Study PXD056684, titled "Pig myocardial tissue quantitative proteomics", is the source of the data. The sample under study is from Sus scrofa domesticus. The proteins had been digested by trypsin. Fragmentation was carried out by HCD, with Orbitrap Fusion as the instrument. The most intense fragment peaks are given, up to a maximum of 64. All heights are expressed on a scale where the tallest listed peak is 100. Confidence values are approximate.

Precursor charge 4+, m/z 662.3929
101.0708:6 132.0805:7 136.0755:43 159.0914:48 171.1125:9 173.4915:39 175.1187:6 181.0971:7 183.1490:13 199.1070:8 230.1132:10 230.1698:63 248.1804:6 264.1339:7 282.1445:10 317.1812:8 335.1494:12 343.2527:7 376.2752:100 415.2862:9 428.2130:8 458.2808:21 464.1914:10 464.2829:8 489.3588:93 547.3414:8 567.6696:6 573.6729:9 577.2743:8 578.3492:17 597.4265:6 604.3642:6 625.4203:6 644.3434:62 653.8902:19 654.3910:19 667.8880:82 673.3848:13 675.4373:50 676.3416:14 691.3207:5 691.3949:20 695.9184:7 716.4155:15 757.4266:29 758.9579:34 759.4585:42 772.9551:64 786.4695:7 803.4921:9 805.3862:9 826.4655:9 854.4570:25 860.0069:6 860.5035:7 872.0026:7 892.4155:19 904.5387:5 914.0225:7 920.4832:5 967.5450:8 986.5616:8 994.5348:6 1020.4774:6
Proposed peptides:
  [TMT6plex]-IDADIYGK[TMT6plex]PIPTTQWIK[TMT6plex] (99%)
Modifications: a TMT 6/10/11-plex tag on the N-terminus, a TMT 6/10/11-plex tag on K8 and a TMT 6/10/11-plex tag on K17; Monoisotopic mass: 2645.5401 Da; Explained intensity: 65%
Fragment annotation: [(101.0708, "imm(Q)"), (136.0755, "imm(Y)"), (159.0914, "imm(W)"), (171.1125, "int(PT-CO)"), (181.0971, "int(PT-H2O)"), (199.1070, "int(PT)"), (230.1132, "int(TQ)"), (230.1698, "intact tag"), (343.2527, "b1"), (376.2752, "y1"), (415.2862, "int(GK[TMT6plex])"), (428.2130, "int(PTTQ)"), (458.2808, "b2"), (489.3588, "y2"), (578.3492, "int(YGK[TMT6plex])"), (625.4203, "int(GK[TMT6plex]PI)"), (644.3434, "b4"), (667.8880, "b8²⁺"), (675.4373, "y3"), (716.4155, "b9²⁺"), (757.4266, "b5"), (772.9551, "b10²⁺"), (786.4695, "y4-NH3"), (803.4921, "y4"), (872.0026, "b12²⁺"), (904.5387, "y5"), (914.0225, "b13-NH3²⁺"), (920.4832, "b6"), (986.5616, "b14²⁺")]